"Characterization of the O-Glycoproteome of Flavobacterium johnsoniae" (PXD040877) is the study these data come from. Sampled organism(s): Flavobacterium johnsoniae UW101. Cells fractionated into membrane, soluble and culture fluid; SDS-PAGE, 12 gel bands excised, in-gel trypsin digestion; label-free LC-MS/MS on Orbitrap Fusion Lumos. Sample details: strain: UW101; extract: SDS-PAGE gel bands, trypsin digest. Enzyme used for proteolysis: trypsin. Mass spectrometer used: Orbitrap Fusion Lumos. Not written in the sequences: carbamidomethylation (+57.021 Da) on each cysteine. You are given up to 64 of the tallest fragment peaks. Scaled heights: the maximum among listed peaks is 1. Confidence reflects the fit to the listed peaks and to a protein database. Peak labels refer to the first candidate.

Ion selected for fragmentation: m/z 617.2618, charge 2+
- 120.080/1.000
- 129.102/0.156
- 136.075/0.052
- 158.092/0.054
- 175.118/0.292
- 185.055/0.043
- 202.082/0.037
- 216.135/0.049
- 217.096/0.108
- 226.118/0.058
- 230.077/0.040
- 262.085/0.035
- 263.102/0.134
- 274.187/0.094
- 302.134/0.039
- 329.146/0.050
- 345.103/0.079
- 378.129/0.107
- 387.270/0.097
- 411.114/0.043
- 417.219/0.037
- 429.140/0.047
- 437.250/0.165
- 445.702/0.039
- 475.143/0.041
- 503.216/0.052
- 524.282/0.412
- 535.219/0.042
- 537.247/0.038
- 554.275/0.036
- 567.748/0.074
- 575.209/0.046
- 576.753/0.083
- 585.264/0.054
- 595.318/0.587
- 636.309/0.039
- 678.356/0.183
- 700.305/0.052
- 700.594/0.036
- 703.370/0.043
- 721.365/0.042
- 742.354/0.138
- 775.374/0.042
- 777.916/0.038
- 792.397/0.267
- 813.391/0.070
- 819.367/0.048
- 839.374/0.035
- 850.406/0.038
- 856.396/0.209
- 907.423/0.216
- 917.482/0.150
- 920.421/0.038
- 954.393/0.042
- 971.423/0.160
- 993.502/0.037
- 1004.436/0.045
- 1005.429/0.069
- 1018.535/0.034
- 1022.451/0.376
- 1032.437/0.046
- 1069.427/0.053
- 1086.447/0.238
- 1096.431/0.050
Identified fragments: 175.12 is y1 +R | 274.19 is y2 +V | 437.25 is y3 +Y | 524.28 is y4 +S | 595.32 is y5 +A | 742.35 is y6 +M(+15.99) | 856.40 is y7 +N | 971.42 is y8 +D | 1086.45 is y9 +N(+0.98) | 263.10 is b2 +FN(+0.98) | 378.13 is b3 +D | 158.09 is y1-NH3 | 678.36 is y6-CH4SO | 792.40 is y7-CH4SO | 839.37 is y7-NH3 | 907.42 is y8-CH4SO | 954.39 is y8-NH3 | 1022.45 is y9-CH4SO | 1069.43 is y9-NH3 | 535.22 is y9-NH3++ | 475.14 is b4-NH3 | 575.21 is b5-CH4SO | 585.26 is parent-CH4SO++ | 202.08 is internal DN-CO | 230.08 is internal DN | 262.09 is internal NM(+15.99) | 345.10 is internal N(+0.98)DN | 120.08 is imm(F) | 136.08 is imm(Y)
Match: FN(+0.98)DNM(+15.99)ASYVR
Assignment confidence: 0.99
Close rivals: -
PTMs: deamidation on N2 and oxidation on M5 | Elemental formula: C52H76N14O19S | Theoretical neutral mass: 1232.5132 Da | Cleavages seen: 9 of 9 | From protein: TonB-dependent receptor (Fjoh_1260, A5FKG9) | Position in protein: 626-635 | Order not shown by the fragments: none